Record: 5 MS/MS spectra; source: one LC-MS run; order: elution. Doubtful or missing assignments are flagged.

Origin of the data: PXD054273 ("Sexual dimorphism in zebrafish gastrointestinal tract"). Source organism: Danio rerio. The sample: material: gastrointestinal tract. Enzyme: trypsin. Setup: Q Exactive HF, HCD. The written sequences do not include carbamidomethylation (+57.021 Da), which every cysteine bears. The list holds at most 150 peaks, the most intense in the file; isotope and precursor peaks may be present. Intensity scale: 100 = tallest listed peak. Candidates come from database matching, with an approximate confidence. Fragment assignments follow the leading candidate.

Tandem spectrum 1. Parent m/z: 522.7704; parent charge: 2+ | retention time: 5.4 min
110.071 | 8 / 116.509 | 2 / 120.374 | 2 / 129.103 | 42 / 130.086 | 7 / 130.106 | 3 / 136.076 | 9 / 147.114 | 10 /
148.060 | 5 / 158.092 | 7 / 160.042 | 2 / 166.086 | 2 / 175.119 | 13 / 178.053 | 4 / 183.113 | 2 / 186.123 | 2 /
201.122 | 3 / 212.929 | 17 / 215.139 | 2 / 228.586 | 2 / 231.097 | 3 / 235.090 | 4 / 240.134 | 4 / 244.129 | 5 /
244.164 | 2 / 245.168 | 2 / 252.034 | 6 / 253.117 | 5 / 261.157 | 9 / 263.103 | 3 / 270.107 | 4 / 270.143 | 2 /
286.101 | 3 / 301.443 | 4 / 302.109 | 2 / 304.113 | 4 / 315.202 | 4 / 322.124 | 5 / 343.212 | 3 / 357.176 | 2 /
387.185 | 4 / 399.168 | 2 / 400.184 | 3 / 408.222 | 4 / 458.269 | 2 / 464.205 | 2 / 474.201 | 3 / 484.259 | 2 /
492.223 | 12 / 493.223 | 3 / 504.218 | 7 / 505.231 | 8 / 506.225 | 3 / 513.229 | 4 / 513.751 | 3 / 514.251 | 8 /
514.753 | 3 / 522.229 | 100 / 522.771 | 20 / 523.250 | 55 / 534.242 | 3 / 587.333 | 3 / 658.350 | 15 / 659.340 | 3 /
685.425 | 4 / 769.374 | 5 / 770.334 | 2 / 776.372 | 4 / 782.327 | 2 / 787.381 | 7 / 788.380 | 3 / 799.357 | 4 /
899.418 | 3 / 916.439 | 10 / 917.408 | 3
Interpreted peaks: y1 = 147.114; y6 = 658.350; y7 = 787.381; y8 = 916.439; b3 = 387.185; b7 = 799.357; b7++ = 400.184; y1-H2O = 129.103; y1-NH3 = 130.086; y7-H2O = 769.374; y8-NH3 = 899.418; b2-H2O = 240.134; b7-NH3 = 782.327; p-NH3++ = 514.251; p++ = 522.771; y1-H2O iso1 = 130.106; p-NH3++ iso1 = 514.753; y7 iso1 = 788.380
Possible identities:
#1 KEEPSNNVK, fairly confident, 85%
#2 none of these, doubtful, 15%
Theoretical neutral mass: 1043.5247 Da

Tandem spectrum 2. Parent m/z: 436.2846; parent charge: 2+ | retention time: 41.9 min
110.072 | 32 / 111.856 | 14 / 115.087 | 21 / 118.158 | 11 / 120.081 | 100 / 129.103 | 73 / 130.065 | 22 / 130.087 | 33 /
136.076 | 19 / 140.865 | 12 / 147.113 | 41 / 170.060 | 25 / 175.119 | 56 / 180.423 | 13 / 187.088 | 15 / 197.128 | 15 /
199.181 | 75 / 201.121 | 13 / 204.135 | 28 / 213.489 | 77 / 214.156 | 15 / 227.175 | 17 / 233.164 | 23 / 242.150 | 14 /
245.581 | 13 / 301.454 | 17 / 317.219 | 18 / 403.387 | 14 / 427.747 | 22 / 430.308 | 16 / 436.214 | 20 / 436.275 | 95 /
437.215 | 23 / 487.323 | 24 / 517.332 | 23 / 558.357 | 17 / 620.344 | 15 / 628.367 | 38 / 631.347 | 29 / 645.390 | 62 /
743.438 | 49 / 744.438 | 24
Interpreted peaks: y1 = 147.113; y3 = 317.219; y4 = 430.308; y5 = 517.332; y6 = 645.390; b2 = 227.175; y1-H2O = 129.103; y1-NH3 = 130.087; y6-NH3 = 628.367; a2 = 199.181
Possible identities:
#1 LLQSLGLK, fairly confident, 90%
Theoretical neutral mass: 870.5539 Da

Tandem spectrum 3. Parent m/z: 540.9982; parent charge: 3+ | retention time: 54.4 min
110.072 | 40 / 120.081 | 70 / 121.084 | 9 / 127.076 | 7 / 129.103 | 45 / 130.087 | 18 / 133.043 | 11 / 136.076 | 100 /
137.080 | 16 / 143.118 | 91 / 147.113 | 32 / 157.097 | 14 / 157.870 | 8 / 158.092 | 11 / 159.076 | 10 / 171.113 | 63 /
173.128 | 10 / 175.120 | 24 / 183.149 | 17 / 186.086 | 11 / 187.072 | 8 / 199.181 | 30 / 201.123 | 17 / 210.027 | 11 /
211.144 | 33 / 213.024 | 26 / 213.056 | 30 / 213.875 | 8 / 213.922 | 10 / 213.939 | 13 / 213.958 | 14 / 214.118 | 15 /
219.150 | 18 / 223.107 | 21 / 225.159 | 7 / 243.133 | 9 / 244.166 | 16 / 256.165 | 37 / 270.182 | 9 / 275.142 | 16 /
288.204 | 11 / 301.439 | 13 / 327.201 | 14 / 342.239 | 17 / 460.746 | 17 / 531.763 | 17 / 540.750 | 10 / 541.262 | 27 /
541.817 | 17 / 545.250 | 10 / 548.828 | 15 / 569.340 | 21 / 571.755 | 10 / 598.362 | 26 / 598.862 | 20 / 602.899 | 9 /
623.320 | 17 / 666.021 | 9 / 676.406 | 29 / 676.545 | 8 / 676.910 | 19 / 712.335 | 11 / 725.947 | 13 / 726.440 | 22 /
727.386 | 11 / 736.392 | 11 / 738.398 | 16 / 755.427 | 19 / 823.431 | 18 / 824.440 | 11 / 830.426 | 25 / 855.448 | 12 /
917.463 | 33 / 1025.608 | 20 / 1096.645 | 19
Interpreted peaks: no ion series assigned
Possible identities: no peptide assigned

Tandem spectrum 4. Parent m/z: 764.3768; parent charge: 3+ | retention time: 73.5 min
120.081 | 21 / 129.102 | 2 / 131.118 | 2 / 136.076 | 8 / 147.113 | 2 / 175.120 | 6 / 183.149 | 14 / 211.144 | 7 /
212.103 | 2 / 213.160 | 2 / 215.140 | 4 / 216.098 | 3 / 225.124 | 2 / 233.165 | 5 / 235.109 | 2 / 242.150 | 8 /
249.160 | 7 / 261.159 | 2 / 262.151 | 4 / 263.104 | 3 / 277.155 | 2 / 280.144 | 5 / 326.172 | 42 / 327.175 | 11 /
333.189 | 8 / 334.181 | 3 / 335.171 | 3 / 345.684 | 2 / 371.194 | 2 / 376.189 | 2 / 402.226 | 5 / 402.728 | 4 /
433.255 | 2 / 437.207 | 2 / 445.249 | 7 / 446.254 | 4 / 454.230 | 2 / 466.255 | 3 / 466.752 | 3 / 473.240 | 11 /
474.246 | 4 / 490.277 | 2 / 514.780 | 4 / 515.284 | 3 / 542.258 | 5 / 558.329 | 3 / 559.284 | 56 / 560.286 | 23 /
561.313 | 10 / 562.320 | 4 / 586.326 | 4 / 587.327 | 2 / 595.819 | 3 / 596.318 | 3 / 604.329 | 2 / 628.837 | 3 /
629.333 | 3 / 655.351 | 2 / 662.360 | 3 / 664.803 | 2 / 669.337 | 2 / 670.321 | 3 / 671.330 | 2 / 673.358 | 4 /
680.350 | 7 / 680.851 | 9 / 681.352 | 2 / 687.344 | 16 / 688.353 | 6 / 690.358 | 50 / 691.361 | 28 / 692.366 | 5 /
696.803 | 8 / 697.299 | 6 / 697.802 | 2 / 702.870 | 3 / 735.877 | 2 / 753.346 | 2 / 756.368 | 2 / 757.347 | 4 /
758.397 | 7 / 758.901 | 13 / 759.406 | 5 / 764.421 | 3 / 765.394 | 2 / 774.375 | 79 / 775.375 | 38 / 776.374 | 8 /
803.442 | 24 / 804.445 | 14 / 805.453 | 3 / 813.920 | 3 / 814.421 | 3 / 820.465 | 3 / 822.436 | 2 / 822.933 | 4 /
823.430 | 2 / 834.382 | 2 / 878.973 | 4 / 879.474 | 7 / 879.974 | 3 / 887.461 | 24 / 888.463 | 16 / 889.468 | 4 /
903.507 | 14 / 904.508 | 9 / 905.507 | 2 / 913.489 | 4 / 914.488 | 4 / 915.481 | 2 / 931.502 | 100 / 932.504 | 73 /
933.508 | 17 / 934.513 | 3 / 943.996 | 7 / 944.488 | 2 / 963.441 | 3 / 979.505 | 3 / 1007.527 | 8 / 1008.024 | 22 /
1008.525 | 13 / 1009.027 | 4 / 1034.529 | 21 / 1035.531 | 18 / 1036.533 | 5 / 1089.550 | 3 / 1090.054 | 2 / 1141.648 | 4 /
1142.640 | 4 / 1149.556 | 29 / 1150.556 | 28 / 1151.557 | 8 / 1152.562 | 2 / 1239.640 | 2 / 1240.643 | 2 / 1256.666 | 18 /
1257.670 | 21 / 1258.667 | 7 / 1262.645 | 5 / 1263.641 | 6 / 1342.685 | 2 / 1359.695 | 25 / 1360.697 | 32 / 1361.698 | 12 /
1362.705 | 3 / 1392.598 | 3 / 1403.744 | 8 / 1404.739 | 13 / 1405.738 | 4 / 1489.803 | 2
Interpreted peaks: y1 = 147.113; y6 = 604.329; y8 = 834.382; y9 = 963.441; y13 = 1392.598; y13++ = 696.803; y14++ = 753.346; b6 = 673.358; y1-H2O = 129.102; y6-H2O = 586.326; y13-CH4SO++ = 664.803; b2-H2O = 225.124; b6-H2O = 655.351; a2 = 215.140; y6-H2O iso1 = 587.327; y13++ iso1 = 697.299; y13++ iso2 = 697.802
Possible identities:
#1 ELSMLVLLPNAM(+15.99)EDDGTGLEK, fairly confident, 90%
Theoretical neutral mass: 2290.1073 Da

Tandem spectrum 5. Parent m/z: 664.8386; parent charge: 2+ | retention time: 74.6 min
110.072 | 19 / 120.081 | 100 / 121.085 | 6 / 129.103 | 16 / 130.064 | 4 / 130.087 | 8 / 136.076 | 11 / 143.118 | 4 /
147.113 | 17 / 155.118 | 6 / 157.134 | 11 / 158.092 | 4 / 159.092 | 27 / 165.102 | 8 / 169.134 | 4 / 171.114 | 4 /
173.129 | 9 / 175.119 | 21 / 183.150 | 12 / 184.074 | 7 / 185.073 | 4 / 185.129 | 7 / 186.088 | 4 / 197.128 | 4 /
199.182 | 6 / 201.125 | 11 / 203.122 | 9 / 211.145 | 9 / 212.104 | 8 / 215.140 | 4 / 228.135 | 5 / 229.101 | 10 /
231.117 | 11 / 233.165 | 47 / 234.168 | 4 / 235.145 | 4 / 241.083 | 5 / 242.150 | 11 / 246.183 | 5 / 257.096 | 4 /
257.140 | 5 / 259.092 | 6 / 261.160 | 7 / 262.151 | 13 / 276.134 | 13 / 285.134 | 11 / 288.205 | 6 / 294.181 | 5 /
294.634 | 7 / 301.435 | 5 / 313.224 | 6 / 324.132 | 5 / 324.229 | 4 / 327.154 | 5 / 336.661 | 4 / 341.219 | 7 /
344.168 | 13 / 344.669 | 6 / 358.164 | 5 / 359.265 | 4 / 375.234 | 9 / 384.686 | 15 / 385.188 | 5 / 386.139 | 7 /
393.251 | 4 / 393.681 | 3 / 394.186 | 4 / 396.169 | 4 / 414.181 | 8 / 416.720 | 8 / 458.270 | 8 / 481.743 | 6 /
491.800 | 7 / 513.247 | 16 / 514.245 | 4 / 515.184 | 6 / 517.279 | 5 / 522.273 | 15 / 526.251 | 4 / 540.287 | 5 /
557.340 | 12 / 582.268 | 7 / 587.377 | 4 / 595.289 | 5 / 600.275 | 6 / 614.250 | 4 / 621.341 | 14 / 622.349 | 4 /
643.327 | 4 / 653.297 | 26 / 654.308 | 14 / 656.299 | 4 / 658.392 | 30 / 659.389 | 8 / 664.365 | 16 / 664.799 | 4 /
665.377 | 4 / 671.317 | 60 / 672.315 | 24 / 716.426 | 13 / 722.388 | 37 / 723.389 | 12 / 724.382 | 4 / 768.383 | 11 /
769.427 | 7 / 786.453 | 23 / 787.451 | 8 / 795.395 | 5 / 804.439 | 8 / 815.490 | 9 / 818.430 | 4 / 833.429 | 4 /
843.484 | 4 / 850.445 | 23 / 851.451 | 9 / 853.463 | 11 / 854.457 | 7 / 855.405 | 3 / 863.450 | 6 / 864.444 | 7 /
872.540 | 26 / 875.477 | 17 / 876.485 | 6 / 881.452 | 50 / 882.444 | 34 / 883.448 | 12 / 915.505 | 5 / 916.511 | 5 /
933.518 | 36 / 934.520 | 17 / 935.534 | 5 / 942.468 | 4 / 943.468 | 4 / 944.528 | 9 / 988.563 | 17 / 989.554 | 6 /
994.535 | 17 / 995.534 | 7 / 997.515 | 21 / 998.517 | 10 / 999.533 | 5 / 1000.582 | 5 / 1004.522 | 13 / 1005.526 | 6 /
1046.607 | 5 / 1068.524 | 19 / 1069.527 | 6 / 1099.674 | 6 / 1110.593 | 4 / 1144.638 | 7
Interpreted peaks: y1 = 147.113; y2 = 294.181; y3 = 393.251; y4 = 540.287; y6 = 768.383; y7 = 882.444; y8 = 1068.524; b2 = 261.160; y1-H2O = 129.103; y1-NH3 = 130.087; y7-H2O = 864.444; y8-CH4SO = 1004.522; y8-NH3++ = 526.251; a2 = 233.165; Imm-F = 120.081; Imm-W = 159.092; Imm-F iso1 = 121.085; a2 iso1 = 234.168; y7 iso1 = 883.448; y8-CH4SO iso1 = 1005.526; y8 iso1 = 1069.527
Possible identities:
#1 FIWNDIM(+15.99)VFK, fairly confident, 85%
#2 none of these, doubtful, 15%
Theoretical neutral mass: 1327.6635 Da
Further peaks fit a co-eluting peptide: HFEVSAPLIFQTVM(+15.99)ISR/3 at m/z 664.35, with y1 = 175.119; y2 = 262.151; b2 = 285.134; y3 = 375.234; b4 = 513.247; y4 = 522.273; b5 = 600.275; y5 = 621.341; b6 = 671.317; y6 = 722.388; y7 = 850.445; b8 = 881.452; b9 = 994.535; y8 = 997.515; y9 = 1110.593